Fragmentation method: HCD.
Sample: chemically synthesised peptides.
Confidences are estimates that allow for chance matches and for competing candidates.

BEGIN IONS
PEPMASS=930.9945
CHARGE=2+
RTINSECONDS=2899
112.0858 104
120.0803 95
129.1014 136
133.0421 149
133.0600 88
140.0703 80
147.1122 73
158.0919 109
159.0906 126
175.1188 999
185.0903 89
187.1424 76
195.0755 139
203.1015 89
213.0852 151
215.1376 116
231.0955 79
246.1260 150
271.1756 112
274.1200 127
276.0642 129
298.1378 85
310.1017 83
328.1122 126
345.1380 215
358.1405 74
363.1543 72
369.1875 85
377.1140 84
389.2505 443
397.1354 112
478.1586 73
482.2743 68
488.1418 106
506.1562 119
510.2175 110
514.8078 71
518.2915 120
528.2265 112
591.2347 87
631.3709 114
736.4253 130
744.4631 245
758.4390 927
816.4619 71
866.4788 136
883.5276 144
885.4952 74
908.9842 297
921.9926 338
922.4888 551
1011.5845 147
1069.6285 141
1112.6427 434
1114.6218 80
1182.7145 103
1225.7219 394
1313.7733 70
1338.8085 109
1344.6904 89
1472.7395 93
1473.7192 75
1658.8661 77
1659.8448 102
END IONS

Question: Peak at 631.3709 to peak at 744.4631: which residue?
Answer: The spacing comes out at 113.0922. That corresponds to leucine or isoleucine (L/I), residue mass 113.0841.

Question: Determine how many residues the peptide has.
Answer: The peptide is 15 residues long.

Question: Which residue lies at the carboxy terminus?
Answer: Arginine, symbol R.

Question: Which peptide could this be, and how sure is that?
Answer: ETDC[Carbamidomethyl]LLTQRLIETLR (confidence 99%)

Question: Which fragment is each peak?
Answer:
* 175.12 = y1
* 758.44 = y12++
* 922.49 = precursor-NH3++
* 389.25 = y3
* 1112.64 = y9-NH3
* 1225.72 = y10-NH3
* 921.99 = precursor-H2O++
* 744.46 = y6
* 213.09 = b2-H2O
* 246.13 = internal-C[Carbamidomethyl]L-CO
* 133.04 = immonium C(cam)
* 1011.58 = y8-NH3
* 883.53 = y7-NH3
* 866.48 = y14++
* 276.06 = internal-DC[Carbamidomethyl]
* 274.12 = internal-C[Carbamidomethyl]L
* 328.11 = b3-H2O
* 518.29 = y4
* 506.16 = b4
* 215.14 = internal-LT
* 631.37 = y5
* 271.18 = y2-NH3
* 1338.81 = y11-NH3
* 158.09 = y1-NH3
* 488.14 = b4-H2O
* 112.09 = immonium R-NH3
* 1472.74 = b12
* 203.10 = a2
* 377.11 = internal-TDC[Carbamidomethyl]
* 231.10 = b2
* 187.14 = internal-LT-CO
* 478.16 = a4
* 514.81 = y8++

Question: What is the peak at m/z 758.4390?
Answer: Assignment for m/z 758.4390: y12++, i.e. the last 12 residues (CLLTQRLIETLR), charge 2+.

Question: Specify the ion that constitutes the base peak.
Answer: That's y1 at m/z 175.1188, in other words the last residue (R), charge 1+.